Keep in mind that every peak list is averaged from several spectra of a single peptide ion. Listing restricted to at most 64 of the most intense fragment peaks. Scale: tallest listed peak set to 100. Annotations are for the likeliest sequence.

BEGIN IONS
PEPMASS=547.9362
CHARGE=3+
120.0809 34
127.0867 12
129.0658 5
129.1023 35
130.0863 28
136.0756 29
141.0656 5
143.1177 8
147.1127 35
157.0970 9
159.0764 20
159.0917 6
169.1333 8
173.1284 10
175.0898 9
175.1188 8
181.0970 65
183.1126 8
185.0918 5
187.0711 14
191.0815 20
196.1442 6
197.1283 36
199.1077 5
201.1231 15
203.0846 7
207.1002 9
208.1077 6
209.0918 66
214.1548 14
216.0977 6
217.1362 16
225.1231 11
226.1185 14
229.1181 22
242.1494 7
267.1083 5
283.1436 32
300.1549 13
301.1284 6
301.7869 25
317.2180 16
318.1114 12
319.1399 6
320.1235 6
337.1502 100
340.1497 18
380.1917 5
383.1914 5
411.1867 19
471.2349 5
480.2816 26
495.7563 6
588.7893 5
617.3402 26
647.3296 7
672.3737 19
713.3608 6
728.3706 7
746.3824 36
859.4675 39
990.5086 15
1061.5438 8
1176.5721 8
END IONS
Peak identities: 337.1502: b3, 209.0918: b2, 181.0970: a2, 859.4675: y7, 746.3824: y6, 129.1023: y1-H2O, 147.1127: y1, 136.0756: imm Y, 130.0863: y1-NH3, 480.2816: y4, 617.3402: y5, 229.1181: internal-LD, 159.0764: internal-DA-CO, 191.0815: b2-H2O, 317.2180: y3, 201.1231: internal-LD-CO, 214.1548: internal-QL-CO, 187.0711: internal-DA, 226.1185: internal-PQ, 300.1549: internal-LDA, 242.1494: internal-QL, 728.3706: y6-H2O, 301.1284: internal-HY, 319.1399: b3-H2O, 320.1235: b3-NH3, 471.2349: internal-HYGI, 267.1083: internal-EH, 380.1917: internal-LEH
Potential peptides: {"E[-18.0106]PQLDAM[+15.9949]LEHYGIK": 0.98}
Mods: cyclisation to pyroglutamate on E1 and oxidation on M7
Chemical formula: C73H112N18O23S
Bond coverage: 8 of 13
Source protein: Oligopeptidase A (prlC, P27298)
Position in protein: 666-679
Species: Escherichia coli

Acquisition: Sampled organism(s): Escherichia coli. Which fragmentation method? HCD.